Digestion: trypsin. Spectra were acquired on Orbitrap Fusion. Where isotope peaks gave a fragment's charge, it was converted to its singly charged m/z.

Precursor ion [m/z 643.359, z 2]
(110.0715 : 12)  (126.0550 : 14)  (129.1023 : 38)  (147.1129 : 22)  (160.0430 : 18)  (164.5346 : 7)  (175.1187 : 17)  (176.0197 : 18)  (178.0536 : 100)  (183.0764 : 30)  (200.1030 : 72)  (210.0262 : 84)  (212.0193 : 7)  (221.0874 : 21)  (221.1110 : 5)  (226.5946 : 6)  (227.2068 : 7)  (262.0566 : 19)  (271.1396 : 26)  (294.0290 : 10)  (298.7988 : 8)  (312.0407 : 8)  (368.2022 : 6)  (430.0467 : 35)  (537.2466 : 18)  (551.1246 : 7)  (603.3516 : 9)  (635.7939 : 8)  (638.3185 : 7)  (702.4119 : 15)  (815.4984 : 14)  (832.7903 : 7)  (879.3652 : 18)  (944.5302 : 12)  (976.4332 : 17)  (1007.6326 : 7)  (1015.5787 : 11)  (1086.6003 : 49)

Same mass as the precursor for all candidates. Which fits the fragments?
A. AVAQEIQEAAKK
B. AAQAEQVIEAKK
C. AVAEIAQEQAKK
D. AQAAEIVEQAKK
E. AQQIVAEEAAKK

D, sequence AQAAEIVEQAKK.

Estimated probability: 0.99
Ion assignments:
147.11	y1
603.35	y5
702.41	y6
815.50	y7
944.53	y8
1015.58	y9
200.10	b2
271.14	b3
129.10	y1-H2O
183.08	b2-NH3